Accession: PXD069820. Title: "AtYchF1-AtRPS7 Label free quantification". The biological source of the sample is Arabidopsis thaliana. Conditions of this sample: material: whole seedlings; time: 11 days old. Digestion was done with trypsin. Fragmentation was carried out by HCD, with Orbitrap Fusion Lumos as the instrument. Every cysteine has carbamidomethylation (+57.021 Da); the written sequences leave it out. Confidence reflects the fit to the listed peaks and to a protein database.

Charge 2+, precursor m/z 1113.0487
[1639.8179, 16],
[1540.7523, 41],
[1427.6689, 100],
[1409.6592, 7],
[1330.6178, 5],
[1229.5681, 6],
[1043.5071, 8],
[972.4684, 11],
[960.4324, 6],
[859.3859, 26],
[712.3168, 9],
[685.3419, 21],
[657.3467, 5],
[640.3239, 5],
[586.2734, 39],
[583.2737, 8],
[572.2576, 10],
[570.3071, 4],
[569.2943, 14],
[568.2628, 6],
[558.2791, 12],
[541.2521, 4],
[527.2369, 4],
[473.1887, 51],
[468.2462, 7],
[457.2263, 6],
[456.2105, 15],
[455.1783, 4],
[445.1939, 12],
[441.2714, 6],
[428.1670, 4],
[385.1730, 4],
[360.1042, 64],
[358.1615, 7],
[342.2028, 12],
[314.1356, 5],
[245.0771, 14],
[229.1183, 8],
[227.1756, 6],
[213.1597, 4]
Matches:
#1 DEDLLVLPTDAAIFEDSSFK 0.99
Cleavages seen: 14 of 19
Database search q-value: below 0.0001
Measured neutral mass: 2224.083 Da
Fragment annotation:
[1639.8179, 16] y15,
[1540.7523, 41] y14,
[1427.6689, 100] y13,
[1409.6592, 7] y13-H2O,
[1330.6178, 5] y12,
[1229.5681, 6] y11,
[1043.5071, 8] y9,
[972.4684, 11] y8,
[960.4324, 6] n/a,
[859.3859, 26] y7,
[712.3168, 9] y6,
[685.3419, 21] b6,
[657.3467, 5] a6,
[640.3239, 5] n/a,
[586.2734, 39] b5,
[583.2737, 8] y5,
[572.2576, 10] n/a,
[570.3071, 4] n/a,
[569.2943, 14] internal PTDAAI,
[568.2628, 6] b5-H2O,
[558.2791, 12] a5,
[541.2521, 4] n/a,
[527.2369, 4] n/a,
[473.1887, 51] b4,
[468.2462, 7] y4,
[457.2263, 6] n/a,
[456.2105, 15] internal PTDAA,
[455.1783, 4] b4-H2O,
[445.1939, 12] a4,
[441.2714, 6] internal DLLV,
[428.1670, 4] n/a,
[385.1730, 4] internal PTDA,
[360.1042, 64] b3,
[358.1615, 7] internal EDL,
[342.2028, 12] internal DLL,
[314.1356, 5] internal PTD,
[245.0771, 14] b2,
[229.1183, 8] internal DL,
[227.1756, 6] internal LL,
[213.1597, 4] internal LV